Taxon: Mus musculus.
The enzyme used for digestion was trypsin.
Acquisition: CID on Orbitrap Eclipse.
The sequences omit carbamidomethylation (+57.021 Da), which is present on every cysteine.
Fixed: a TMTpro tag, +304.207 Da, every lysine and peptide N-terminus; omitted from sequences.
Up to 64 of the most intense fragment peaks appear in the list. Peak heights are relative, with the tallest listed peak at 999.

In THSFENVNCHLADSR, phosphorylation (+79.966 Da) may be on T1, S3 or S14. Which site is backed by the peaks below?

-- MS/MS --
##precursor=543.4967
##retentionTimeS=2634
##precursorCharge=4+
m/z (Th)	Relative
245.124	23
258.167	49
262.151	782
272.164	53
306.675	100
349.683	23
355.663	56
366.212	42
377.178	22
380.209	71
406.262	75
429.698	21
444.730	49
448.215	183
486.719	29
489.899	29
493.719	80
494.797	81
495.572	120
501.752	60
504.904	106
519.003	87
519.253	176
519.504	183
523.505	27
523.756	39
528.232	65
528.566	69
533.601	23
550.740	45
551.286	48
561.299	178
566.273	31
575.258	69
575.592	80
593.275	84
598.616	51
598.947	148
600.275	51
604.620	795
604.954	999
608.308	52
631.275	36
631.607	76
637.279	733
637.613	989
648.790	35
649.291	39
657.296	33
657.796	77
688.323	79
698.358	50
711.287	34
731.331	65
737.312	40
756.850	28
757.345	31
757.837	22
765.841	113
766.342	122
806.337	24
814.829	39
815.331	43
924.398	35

The site is S3, and the peptide is written THS[+79.9663]FENVNCHLADSR. Agreement with b2++ at 272.164, b1 at 406.262 and y13++ at 814.829 is found for S3 but not for T1. y2 at 262.151, y4 at 448.215 and b13+++ at 637.279 will fit S3 but will not fit S14.

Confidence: 99%
Assignments: 245.124 is y2-NH3 | 262.151 is y2 | 272.164 is b2++ | 306.675 is b3-H3PO4++ | 349.683 is y6++ | 355.663 is b3++ | 377.178 is y3 | 380.209 is b4-H3PO4++ | 406.262 is b1 | 429.698 is y7++ | 444.730 is b5-H3PO4++ | 448.215 is y4 | 486.719 is y8++ | 493.719 is b5++ | 501.752 is b6-H3PO4++ | 519.003 is p-H3PO4++++ | 519.253 is p-H3PO4++++ iso1 | 519.504 is p-H3PO4++++ iso2 | 550.740 is b6++ | 551.286 is b7-H3PO4++ | 561.299 is y5 | 575.258 is b11+++ | 575.592 is b11+++ iso1 | 593.275 is y10++ | 600.275 is b7++ | 608.308 is b8-H3PO4++ | 637.279 is b13+++ | 637.613 is b13+++ iso1 | 657.296 is b8++ | 657.796 is y11++ | 688.323 is b9-H3PO4++ | 698.358 is y6 | 731.331 is y12++ | 737.312 is b9++ | 756.850 is b10-H3PO4++ | 757.345 is b10-H3PO4++ iso1 | 765.841 is y13-H3PO4++ | 766.342 is y13-H3PO4++ iso1 | 814.829 is y13++ | 815.331 is y13++ iso1